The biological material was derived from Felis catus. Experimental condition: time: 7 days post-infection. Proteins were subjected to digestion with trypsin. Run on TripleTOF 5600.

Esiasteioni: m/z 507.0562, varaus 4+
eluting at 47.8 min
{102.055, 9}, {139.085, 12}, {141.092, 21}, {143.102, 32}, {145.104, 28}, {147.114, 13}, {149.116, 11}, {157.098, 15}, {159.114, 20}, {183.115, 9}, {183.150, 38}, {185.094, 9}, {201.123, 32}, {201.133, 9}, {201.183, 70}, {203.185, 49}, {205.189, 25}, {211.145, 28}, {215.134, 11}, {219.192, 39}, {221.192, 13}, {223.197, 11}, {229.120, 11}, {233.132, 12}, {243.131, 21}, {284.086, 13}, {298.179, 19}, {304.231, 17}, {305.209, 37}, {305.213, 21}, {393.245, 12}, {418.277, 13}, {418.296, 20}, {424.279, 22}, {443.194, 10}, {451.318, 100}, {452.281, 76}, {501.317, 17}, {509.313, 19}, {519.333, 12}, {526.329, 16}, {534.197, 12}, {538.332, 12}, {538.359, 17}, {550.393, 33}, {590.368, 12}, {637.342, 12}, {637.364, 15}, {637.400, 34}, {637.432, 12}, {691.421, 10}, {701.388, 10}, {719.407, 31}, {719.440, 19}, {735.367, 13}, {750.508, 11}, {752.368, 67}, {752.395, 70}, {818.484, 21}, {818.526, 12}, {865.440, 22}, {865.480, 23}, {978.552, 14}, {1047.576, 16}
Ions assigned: 451.318 -> y1, 550.393 -> y2, 750.508 -> y4, 637.432 -> y9(2+), 452.281 -> b1, 509.313 -> b2, 637.364 -> b3, 752.395 -> b4, 865.480 -> b5, 978.552 -> b6, 735.367 -> b4-NH3, 1047.576 -> b7-H2O, 424.279 -> a1, 298.179 -> ISP internal, 305.213 -> whole tag
Proposed peptide: [iTRAQ8plex]-FGQDIISPLLSVK[iTRAQ8plex], 99%
Theoretical neutral mass: 2024.2131 Da | Error: -8.6 ppm | Explained intensity: 31% | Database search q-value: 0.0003 | Protein's organism: Felis catus | Neutral mass: 2024.196 Da | Order not shown by the fragments: S7-L9, L10-S11